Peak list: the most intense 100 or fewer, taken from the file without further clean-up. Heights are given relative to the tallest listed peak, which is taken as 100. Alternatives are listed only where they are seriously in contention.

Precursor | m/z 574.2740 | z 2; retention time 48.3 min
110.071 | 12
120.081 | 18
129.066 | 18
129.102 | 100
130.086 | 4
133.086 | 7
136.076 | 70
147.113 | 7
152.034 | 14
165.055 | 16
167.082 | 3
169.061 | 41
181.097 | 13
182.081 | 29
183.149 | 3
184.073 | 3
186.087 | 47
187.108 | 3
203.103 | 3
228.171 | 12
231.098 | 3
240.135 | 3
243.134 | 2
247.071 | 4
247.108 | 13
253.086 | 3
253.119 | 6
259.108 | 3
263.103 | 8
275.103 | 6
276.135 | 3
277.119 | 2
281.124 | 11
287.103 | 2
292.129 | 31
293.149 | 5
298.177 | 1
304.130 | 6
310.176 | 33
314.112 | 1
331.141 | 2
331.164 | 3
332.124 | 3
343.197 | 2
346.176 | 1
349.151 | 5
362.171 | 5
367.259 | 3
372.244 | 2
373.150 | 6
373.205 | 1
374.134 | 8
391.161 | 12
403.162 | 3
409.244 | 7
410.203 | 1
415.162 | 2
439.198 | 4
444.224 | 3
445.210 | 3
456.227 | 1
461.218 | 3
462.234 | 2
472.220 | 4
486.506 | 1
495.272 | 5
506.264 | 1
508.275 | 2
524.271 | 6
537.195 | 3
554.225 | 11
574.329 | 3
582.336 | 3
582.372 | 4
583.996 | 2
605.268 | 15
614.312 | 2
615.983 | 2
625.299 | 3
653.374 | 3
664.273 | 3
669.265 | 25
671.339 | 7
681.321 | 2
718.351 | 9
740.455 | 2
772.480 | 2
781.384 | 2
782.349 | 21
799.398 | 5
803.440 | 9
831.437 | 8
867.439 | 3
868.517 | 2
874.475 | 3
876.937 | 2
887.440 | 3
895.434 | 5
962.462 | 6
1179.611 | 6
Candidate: GQYQFDVKY
Est. probability: 99%
Modifications: none
Formula: C54H74N12O16
Theoretical neutral mass: 1146.5346 Da
Species: Homo sapiens
Measured neutral mass: 1146.533 Da
Annotation: 182.08 is y1, 310.18 is y2, 409.24 is y3, 524.27 is y4, 671.34 is y5, 799.40 is y6, 962.46 is y7, 186.09 is b2, 349.15 is b3, 293.15 is y2-NH3, 506.26 is y4-H2O, 781.38 is y6-H2O, 169.06 is b2-NH3, 331.14 is b3-H2O, 332.12 is b3-NH3, 343.20 is internal-DVK, 362.17 is internal-FDV, 391.16 is internal-QFD, 439.20 is internal-YQF, 554.23 is internal-YQFD, 120.08 is imm(F), 136.08 is imm(Y)

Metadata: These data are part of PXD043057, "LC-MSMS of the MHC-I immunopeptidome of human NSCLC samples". The analysed material came from Homo sapiens. The sample: material: lung tumor tissue; clinical group: non-small cell lung carcinoma; extract: MHC class I immunoprecipitation (W6/32), eluted peptides. No enzymatic digestion preceded the measurement of these peptides. Tandem mass spectra were obtained on orbitrap.